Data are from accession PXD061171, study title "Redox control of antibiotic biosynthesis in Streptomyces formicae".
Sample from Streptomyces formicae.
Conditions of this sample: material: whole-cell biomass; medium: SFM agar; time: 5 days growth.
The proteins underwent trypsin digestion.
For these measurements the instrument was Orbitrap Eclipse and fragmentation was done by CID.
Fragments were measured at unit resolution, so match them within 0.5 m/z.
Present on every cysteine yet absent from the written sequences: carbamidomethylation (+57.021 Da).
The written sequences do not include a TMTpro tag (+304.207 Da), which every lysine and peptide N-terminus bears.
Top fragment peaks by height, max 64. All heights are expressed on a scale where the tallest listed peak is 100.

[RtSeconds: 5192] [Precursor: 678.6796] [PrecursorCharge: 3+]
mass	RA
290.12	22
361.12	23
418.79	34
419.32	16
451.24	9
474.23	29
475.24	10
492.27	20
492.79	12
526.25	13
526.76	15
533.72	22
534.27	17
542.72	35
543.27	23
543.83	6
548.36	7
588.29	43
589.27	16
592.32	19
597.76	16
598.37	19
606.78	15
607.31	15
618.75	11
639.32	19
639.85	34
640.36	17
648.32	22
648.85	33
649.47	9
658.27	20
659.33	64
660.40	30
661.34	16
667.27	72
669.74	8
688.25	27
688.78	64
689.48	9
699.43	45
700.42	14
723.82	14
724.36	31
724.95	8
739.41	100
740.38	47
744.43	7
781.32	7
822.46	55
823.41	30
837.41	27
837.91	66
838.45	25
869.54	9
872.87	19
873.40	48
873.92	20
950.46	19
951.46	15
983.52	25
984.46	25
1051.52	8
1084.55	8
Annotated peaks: 290.12: y2 +DR | 361.12: y3 +A | 474.23: y4 +L | 588.29: y5 +N | 659.33: y6 +A | 822.46: y7 +Y | 950.46: y8 +Q | 1051.52: y9 +T | 526.76: y9++ | 648.32: y11++ +PF | 592.32: b3 +TAD | 739.41: b4 +F | 983.52: b6 +PF | 1084.55: b7 +T | 542.72: b7++ | 606.78: b8++ +Q | 688.78: b9++ +Y | 724.36: b10++ +A | 781.32: b11++ +N | 837.91: b12++ +L | 873.40: b13++ +A | 533.72: b7-H2O++ | 597.76: b8-H2O++ | 475.24: y4 13C | 589.27: y5 13C | 660.40: y6 13C | 740.38: b4 13C | 823.41: y7 13C
Rank 1: TADFPFTQYANLADR
Confidence in the match: firm, 99%
Elemental formula: C86[13C]7H137N21[15N]2O28; Stretches of unproven order: T1-D3, P5-F6, D14-R15